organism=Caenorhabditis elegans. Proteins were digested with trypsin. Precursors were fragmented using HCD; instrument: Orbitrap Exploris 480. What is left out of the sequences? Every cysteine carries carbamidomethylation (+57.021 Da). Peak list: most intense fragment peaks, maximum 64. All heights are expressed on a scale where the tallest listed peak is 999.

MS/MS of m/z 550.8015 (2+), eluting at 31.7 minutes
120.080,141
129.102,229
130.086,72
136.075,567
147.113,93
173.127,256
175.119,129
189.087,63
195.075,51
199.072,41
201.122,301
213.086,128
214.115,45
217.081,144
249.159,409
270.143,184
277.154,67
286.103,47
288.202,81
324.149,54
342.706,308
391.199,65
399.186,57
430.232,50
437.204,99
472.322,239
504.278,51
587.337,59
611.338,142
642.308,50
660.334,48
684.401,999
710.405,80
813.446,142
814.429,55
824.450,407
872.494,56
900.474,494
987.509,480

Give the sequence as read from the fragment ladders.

Precursor m/z = 550.8015, charge = 2+, neutral mass = 1099.588 Da.

y-ion series, C-terminus onward, starting at 19.018 (water plus a proton):
y1 175.119: +156.101 = R
y2 288.202: +113.083 = L/I
y4 472.322: +184.120 = a gap, perhaps A + L/I
y6 684.401: +212.079 = a gap, perhaps D + P
y7 813.446: +129.045 = E
y8 900.474: +87.028 = S
y9 987.509: +87.035 = S
Final y -> MH+: 113.09 = L/I

Putting the steps together: LSSE{212.079}{184.120}LR. This is not a full sequence. Mass does not tell L from I, so L stands for either.

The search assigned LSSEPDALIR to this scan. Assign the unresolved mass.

The gap of 212.079 is PD, calculated 212.080.
The gap of 184.120 is AL, calculated 184.121.
Peptide mass: 1099.587 Da (calculated).

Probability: 99%
Explained peaks:
  175.12 y1 +R
  288.20 y2 +I
  472.32 y4 +AL
  684.40 y6 +PD
  342.71 y6(2+)
  813.45 y7 +E
  900.47 y8 +S
  987.51 y9 +S
  201.12 b2 +LS
  270.14 b3-18
  399.19 b4-18
  173.13 a2
  189.09 internal SE-28
  199.07 internal SE-18
  213.09 internal PD
  217.08 internal SE